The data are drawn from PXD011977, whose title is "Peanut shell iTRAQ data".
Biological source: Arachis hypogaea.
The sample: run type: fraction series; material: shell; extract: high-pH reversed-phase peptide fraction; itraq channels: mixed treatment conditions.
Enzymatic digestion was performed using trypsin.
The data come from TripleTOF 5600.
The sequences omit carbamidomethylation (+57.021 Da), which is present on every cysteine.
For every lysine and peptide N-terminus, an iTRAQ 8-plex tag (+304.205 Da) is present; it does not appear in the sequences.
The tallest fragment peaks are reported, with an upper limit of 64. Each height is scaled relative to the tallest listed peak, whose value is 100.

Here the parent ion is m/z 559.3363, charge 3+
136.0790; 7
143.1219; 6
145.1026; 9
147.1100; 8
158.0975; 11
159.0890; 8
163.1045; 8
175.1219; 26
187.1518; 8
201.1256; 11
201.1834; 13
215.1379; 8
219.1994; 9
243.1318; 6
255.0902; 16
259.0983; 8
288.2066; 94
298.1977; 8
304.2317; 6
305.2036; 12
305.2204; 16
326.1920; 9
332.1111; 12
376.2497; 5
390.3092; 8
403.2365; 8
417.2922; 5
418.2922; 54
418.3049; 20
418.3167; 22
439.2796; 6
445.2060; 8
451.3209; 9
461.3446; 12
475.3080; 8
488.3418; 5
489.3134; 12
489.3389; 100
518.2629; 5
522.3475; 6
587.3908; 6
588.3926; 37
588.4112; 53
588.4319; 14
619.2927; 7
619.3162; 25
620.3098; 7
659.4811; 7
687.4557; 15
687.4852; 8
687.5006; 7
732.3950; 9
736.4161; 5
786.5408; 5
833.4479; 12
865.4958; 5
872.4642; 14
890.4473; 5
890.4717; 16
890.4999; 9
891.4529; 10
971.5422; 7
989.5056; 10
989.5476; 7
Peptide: IAVVVGTITDDIR
Match probability: 99%
Chemical formula: C67[13C]7H130N19[15N]O23; Explained intensity: 52%; Backbone bonds with an ion: 12 of 12; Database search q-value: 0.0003; Residues whose order the peaks leave open: none
Assigned peaks:
136.0790; 7 [unknown]
143.1219; 6 [unknown]
145.1026; 9 [unknown]
147.1100; 8 [unknown]
158.0975; 11 [unknown]
159.0890; 8 [unknown]
163.1045; 8 [unknown]
175.1219; 26 [y1]
187.1518; 8 [unknown]
201.1256; 11 [unknown]
201.1834; 13 [unknown]
215.1379; 8 [unknown]
219.1994; 9 [unknown]
243.1318; 6 [unknown]
255.0902; 16 [unknown]
259.0983; 8 [unknown]
288.2066; 94 [y2]
298.1977; 8 [unknown]
304.2317; 6 [unknown]
305.2036; 12 [unknown]
305.2204; 16 [unknown]
326.1920; 9 [unknown]
332.1111; 12 [internal-TDD]
376.2497; 5 [unknown]
390.3092; 8 [a1]
403.2365; 8 [y3]
417.2922; 5 [unknown]
418.2922; 54 [b1]
418.3049; 20 [unknown]
418.3167; 22 [unknown]
439.2796; 6 [unknown]
445.2060; 8 [unknown]
451.3209; 9 [unknown]
461.3446; 12 [a2]
475.3080; 8 [unknown]
488.3418; 5 [unknown]
489.3134; 12 [unknown]
489.3389; 100 [b2]
518.2629; 5 [y4]
522.3475; 6 [unknown]
587.3908; 6 [unknown]
588.3926; 37 [unknown]
588.4112; 53 [b3]
588.4319; 14 [unknown]
619.2927; 7 [unknown]
619.3162; 25 [y5]
620.3098; 7 [unknown]
659.4811; 7 [a4]
687.4557; 15 [unknown]
687.4852; 8 [b4]
687.5006; 7 [unknown]
732.3950; 9 [y6]
736.4161; 5 [unknown]
786.5408; 5 [b5]
833.4479; 12 [y7]
865.4958; 5 [unknown]
872.4642; 14 [y8-18]
890.4473; 5 [y8]
890.4717; 16 [unknown]
890.4999; 9 [unknown]
891.4529; 10 [unknown]
971.5422; 7 [y9-18]
989.5056; 10 [unknown]
989.5476; 7 [y9]